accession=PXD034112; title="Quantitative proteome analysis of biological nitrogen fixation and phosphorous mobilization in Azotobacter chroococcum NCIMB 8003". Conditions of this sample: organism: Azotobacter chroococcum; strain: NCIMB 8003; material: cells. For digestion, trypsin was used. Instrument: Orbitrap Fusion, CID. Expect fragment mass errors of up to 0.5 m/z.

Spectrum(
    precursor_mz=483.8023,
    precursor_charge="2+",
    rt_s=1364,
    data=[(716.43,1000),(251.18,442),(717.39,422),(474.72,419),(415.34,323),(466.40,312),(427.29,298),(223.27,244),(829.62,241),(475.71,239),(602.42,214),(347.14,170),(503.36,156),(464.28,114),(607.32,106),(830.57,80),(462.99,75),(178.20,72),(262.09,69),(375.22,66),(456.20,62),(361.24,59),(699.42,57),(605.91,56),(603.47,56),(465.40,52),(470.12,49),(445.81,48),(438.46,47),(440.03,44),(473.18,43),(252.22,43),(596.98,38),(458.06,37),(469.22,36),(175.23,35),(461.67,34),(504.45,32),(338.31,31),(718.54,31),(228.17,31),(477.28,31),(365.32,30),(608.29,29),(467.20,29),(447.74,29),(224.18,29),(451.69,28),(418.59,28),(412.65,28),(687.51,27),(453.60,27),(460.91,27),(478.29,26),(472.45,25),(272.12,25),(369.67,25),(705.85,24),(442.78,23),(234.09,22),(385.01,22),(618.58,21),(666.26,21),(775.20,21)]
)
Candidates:
1. HLNVKISR, probability 99%
PTMs: none | Elemental formula: C42H75N15O11 | Cleavages seen: 7 of 7 | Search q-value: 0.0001 | Measured neutral mass: 965.590 Da | Order not shown by the fragments: none
Ion assignments: y1 175.23 | a2 223.27 | b2 251.18 | y2 262.09 | b3-H2O 347.14 | b3 365.32 | y3 375.22 | y7(2+) 415.34 | b4 464.28 | prec-H2O(2+) 474.72 | y4 503.36 | y4 iso1 504.45 | y5 602.42 | y5 iso1 603.47 | b6-H2O 687.51 | y6-NH3 699.42 | y6 716.43 | y6 iso1 717.39 | y7 829.62 | y7 iso1 830.57